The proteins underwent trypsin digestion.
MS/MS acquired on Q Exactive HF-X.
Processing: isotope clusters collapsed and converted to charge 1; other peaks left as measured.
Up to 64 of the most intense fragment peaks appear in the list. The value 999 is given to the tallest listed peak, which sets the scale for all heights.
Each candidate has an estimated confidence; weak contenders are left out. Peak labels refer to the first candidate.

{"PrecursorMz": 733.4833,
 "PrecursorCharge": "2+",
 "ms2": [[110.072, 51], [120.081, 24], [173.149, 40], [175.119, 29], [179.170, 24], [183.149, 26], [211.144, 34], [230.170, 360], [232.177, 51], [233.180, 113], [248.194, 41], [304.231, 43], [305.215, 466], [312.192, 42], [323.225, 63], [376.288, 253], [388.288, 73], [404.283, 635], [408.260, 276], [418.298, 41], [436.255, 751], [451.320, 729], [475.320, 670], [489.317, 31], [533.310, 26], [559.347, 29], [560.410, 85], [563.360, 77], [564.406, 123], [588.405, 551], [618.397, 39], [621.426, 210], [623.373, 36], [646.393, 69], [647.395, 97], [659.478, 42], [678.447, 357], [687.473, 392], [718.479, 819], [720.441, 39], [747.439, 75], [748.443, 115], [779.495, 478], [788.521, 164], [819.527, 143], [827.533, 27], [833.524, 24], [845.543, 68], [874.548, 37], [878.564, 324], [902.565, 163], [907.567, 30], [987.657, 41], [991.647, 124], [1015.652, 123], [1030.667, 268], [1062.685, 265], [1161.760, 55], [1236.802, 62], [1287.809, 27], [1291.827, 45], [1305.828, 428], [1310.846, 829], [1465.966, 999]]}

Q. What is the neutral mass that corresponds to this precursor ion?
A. 1464.952 Da = 2 × (m/z − 1.00728).

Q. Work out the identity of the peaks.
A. y1 +K[+304.2071] at 451.320, y2 +I at 564.406, y3 +G at 621.426, y4 +G at 678.447, y5 +T at 779.495, y6 +V at 878.564, y7 +I at 991.647, y8 +A at 1062.685, b1 +[+304.2071]-V at 404.283, b2 +A at 475.320, b3 +I at 588.405, b4 +V at 687.473, b5 +T at 788.521, b6 +G at 845.543, b7 +G at 902.565, b8 +I at 1015.652, b6-H2O at 827.533, a1 at 376.288, a3 at 560.410, a4 at 659.478, a8 at 987.657, parent at 1465.966, intact tag at 305.215

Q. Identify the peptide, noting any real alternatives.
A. [+304.2071]-VAIVTGGIK[+304.2071] [0.99]

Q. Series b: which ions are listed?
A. b1, b2, b3, b4, b5, b6, b7 and b8.